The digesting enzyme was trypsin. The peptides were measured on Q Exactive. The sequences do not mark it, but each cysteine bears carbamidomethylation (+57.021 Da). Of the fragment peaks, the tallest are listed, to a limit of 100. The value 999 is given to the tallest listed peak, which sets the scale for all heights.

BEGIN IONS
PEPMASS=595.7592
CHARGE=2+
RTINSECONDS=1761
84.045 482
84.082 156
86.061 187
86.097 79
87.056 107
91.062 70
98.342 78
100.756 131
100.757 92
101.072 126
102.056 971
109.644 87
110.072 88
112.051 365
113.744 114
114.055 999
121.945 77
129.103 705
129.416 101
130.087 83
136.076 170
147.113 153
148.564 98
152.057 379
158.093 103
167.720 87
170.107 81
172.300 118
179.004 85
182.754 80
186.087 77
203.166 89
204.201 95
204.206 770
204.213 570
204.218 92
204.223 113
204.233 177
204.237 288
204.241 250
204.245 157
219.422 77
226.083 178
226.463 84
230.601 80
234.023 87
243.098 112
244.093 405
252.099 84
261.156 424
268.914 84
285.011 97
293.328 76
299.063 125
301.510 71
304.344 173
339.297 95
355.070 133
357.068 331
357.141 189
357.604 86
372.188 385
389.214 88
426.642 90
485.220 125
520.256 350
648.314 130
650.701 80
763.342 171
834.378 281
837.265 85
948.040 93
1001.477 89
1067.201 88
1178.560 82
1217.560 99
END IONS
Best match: [+42.0106]-AENADQMQNK, 99%
Mods: acetylation on the N-terminus | Calculated monoisotopic mass: 1189.5034 Da | Cleavages seen: 9 of 9 | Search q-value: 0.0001 | Neutral mass: 1189.504 Da
Assignments:
| m/z | ion |
|---|---|
| 147.113 | y(1) +K |
| 261.156 | y(2) +N |
| 389.214 | y(3) +Q |
| 520.256 | y(4) +M |
| 648.314 | y(5) +Q |
| 763.342 | y(6) +D |
| 834.378 | y(7) +A |
| 114.055 | b(1) +[+42.0106]-A |
| 243.098 | b(2) +E |
| 357.141 | b(3) +N |
| 129.103 | y(1)-H2O |
| 130.087 | y(1)-NH3 |
| 372.188 | y(3)-NH3 |
| 86.061 | a(1) |
| 84.045 | imm E-H2O |
| 84.082 | imm K-NH3 |
| 87.056 | imm N |
| 101.072 | imm Q |
| 102.056 | imm E |